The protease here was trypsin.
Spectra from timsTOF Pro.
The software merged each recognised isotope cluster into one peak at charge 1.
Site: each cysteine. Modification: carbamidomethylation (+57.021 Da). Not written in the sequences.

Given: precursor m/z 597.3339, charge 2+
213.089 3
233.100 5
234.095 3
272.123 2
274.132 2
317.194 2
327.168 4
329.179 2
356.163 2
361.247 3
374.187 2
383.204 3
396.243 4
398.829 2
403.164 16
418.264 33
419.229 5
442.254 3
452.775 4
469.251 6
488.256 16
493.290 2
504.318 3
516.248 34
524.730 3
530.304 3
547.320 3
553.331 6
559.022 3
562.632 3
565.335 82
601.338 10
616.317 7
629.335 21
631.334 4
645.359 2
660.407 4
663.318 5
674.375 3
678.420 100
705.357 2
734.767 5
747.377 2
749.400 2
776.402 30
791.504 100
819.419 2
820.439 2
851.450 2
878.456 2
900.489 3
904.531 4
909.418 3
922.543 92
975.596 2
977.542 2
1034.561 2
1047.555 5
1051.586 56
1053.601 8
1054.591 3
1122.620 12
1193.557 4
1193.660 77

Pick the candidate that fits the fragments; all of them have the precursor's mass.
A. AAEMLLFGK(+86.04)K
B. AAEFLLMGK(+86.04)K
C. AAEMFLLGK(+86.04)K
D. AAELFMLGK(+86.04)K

A; AAEMLLFGK(+86.04)K. In terms of matched b and y ions, the counts are 14 for A, 9 for B, 11 for C and 9 for D.

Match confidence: 90%
Annotated peaks: [(361.25, "y2"), (418.26, "y3"), (565.34, "y4"), (678.42, "y5"), (791.50, "y6"), (922.54, "y7"), (1051.59, "y8"), (1122.62, "y9"), (272.12, "b3"), (403.16, "b4"), (516.25, "b5"), (629.34, "b6"), (776.40, "b7"), (1047.56, "b9"), (547.32, "y4-18"), (1034.56, "y8-17"), (488.26, "a5"), (601.34, "a6"), (1193.66, "prec"), (419.23, "int FGK(+86.04)")]